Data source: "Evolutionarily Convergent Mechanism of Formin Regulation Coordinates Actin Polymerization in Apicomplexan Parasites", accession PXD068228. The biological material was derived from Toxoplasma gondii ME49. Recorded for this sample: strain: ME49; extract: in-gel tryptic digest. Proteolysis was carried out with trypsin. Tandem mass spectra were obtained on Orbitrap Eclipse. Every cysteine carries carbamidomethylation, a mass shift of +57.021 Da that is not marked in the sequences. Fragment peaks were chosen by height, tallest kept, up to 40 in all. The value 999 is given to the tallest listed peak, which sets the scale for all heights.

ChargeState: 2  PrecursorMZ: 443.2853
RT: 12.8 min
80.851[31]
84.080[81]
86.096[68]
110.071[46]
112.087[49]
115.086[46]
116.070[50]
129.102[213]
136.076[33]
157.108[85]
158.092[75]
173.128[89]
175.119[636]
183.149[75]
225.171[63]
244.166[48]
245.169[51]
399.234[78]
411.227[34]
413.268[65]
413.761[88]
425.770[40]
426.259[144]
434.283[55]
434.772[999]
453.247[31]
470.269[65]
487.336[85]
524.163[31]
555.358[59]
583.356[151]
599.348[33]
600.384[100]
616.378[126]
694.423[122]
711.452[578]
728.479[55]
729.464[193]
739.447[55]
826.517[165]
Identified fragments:
m/z 175.119: y1
m/z 487.336: y4
m/z 616.378: y5
m/z 729.464: y6
m/z 399.234: b3
m/z 470.269: b4
m/z 583.356: b5
m/z 711.452: b6
m/z 157.108: y1-18
m/z 158.092: y1-17
m/z 599.348: y5-17
m/z 453.247: b4-17
m/z 694.423: b6-17
m/z 555.358: a5
m/z 434.283: prec-18^2+
m/z 434.772: prec-17^2+
m/z 84.080: imm K-17
m/z 86.096: imm L/I
m/z 112.087: imm R-17
Leading candidate: RLEALKR (firm, 98%)
PTMs: none
Calculated mass: 884.5556 Da
Share of listed intensity explained: 70%
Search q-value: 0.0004
Neutral mass: 884.556 Da
Residues the ladder does not order: none